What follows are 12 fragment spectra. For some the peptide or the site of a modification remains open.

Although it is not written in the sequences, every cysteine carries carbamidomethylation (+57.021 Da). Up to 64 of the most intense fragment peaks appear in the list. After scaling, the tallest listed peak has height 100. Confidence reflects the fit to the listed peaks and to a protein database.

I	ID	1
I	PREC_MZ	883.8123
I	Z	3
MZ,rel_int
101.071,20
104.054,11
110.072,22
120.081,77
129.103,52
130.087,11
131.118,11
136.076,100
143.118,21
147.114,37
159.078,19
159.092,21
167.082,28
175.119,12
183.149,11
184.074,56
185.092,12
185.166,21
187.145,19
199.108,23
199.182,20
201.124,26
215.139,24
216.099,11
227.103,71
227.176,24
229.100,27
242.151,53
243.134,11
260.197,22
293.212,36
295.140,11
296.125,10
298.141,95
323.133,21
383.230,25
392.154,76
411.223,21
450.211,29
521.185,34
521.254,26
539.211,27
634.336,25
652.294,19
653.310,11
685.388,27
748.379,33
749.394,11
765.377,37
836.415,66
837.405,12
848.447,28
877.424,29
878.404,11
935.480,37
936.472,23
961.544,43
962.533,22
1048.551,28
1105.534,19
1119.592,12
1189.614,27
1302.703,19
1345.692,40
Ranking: not identified
Observed mass: 2648.415 Da

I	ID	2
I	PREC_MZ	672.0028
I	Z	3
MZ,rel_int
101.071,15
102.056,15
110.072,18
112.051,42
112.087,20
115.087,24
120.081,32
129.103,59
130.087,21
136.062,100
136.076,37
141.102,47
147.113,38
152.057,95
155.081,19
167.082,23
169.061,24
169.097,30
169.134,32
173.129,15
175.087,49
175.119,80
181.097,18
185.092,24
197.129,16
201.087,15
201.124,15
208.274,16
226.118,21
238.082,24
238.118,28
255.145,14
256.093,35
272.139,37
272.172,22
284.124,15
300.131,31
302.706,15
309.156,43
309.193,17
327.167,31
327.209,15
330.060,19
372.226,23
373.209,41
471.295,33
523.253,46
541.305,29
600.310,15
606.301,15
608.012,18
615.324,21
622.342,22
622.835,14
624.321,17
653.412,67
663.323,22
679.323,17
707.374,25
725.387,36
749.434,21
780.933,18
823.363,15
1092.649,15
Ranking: no reliable match
Observed mass: 2012.987 Da

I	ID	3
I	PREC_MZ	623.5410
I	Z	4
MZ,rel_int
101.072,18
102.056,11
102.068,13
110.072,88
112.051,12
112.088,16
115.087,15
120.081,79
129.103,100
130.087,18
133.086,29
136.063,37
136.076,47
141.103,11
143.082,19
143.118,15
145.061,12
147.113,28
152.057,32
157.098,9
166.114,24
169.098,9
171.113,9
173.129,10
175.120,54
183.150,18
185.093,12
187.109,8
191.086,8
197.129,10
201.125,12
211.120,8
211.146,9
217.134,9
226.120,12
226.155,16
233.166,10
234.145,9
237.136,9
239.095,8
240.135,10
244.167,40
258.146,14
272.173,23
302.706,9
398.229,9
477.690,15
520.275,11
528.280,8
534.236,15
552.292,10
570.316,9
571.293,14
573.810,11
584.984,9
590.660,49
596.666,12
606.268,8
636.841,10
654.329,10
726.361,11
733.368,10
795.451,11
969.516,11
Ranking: unidentified
Observed mass: 2490.135 Da

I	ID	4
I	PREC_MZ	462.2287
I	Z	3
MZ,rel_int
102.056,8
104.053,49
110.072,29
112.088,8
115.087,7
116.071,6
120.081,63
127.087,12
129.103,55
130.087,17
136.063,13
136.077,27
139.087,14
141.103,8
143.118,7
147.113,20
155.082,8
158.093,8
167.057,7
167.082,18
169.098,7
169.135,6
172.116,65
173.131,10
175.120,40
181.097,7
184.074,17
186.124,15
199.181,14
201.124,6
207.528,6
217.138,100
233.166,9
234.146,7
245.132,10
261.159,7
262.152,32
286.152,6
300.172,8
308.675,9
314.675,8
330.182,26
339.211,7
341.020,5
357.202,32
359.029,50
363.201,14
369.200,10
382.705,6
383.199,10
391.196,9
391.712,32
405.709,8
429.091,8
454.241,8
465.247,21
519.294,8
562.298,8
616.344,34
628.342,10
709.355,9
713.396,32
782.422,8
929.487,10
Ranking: unidentified
Observed mass: 1383.664 Da

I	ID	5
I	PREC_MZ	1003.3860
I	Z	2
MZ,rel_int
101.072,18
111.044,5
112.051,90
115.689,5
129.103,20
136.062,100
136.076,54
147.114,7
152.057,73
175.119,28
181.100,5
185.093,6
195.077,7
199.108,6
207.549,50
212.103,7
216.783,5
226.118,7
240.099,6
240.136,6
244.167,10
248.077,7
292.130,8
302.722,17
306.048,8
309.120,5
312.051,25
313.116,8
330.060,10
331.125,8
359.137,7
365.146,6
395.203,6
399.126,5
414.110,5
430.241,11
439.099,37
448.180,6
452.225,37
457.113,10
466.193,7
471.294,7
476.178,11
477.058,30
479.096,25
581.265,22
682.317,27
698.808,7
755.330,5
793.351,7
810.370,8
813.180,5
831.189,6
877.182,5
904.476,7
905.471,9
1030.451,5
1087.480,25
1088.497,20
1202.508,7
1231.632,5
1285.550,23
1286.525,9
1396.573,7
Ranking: no reliable match
Observed mass: 2004.757 Da

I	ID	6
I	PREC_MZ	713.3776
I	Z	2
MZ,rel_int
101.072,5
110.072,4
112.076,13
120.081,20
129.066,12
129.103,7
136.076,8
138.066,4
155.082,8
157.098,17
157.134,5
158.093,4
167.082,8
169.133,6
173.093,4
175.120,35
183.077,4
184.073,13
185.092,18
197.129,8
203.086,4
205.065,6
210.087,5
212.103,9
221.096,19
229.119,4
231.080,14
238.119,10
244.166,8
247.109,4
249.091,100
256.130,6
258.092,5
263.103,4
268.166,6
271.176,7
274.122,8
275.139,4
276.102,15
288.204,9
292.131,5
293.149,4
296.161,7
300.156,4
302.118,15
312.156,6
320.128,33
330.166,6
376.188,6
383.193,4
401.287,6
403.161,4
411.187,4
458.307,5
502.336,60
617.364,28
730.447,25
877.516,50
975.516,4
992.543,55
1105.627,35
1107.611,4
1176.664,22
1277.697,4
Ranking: not identified
Observed mass: 1424.741 Da

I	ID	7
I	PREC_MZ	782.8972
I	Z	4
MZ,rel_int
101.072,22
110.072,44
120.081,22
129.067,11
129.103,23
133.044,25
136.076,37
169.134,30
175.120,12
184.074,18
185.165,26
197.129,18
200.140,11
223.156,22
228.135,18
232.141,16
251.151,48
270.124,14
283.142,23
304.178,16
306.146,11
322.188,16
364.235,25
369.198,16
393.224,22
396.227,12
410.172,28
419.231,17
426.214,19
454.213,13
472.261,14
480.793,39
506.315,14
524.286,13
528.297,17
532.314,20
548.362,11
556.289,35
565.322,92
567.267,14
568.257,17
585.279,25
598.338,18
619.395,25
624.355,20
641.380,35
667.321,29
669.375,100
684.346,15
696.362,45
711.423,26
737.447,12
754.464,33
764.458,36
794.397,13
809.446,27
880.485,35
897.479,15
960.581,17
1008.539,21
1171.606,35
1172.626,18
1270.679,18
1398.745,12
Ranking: none found
Observed mass: 3127.560 Da

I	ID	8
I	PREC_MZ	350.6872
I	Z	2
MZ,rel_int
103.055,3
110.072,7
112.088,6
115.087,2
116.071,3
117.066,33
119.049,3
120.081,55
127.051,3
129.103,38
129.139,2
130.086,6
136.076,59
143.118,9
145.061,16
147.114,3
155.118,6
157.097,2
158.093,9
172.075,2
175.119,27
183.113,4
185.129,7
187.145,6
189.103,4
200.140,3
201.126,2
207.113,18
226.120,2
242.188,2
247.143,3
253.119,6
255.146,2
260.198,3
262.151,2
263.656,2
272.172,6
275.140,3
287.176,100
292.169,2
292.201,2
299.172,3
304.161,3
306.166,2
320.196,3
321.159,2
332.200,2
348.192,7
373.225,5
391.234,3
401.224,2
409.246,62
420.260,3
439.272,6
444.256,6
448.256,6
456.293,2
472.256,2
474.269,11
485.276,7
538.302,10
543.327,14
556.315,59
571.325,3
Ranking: unidentified
Observed mass: 699.360 Da

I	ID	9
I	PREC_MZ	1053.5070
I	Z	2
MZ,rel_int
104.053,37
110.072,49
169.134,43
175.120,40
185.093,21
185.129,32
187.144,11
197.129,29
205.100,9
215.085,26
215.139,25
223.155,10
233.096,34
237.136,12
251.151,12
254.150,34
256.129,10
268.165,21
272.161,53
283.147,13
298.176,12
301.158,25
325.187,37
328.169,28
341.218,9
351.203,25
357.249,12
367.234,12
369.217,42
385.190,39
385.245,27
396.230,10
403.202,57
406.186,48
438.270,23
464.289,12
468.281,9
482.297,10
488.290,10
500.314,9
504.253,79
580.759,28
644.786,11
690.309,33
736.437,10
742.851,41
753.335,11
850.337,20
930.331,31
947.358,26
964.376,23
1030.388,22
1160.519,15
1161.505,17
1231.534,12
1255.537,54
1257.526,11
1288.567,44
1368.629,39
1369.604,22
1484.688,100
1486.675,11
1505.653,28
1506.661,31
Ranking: no reliable match
Observed mass: 2104.999 Da

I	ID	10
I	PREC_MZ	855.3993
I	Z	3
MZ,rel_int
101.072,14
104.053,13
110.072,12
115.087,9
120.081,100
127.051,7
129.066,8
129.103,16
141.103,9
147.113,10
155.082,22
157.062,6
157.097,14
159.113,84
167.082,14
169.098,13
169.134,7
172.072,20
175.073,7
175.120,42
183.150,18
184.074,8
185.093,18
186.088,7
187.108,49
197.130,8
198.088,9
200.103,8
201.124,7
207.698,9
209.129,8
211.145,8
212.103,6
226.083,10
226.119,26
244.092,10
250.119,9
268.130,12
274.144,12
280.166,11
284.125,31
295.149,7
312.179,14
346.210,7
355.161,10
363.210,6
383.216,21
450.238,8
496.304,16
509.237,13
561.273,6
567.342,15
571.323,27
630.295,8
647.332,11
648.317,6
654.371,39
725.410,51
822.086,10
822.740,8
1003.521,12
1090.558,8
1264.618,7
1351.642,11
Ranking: not identified
Observed mass: 2563.176 Da

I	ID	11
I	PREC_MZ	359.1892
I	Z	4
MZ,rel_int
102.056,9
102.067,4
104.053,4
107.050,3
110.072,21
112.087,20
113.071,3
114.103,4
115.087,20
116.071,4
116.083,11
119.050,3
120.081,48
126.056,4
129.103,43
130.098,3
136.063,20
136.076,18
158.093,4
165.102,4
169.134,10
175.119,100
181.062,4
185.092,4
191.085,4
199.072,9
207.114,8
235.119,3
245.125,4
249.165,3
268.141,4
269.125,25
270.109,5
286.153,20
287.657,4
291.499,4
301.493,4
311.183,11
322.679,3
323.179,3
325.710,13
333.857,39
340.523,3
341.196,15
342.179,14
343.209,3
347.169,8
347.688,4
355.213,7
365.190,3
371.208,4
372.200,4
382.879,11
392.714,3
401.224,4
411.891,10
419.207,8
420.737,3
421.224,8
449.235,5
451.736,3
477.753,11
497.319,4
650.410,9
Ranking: unidentified
Observed mass: 1432.728 Da

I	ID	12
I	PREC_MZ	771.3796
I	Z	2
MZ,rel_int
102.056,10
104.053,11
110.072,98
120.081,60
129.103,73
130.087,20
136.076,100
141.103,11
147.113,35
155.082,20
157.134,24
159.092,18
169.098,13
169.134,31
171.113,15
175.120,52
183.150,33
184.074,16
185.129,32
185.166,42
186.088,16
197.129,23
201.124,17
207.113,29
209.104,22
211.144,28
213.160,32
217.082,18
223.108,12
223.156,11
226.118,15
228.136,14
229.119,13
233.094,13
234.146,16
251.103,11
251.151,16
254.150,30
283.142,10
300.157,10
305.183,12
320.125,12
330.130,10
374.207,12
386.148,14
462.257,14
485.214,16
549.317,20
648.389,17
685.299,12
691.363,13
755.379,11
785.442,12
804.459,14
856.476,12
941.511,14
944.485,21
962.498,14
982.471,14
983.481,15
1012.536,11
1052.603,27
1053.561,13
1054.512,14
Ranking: not identified
Observed mass: 1540.745 Da

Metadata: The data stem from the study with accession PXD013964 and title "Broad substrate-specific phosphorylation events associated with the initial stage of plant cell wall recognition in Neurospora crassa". The sample was obtained from Neurospora crassa. For digestion, trypsin was used. Acquired on Q Exactive.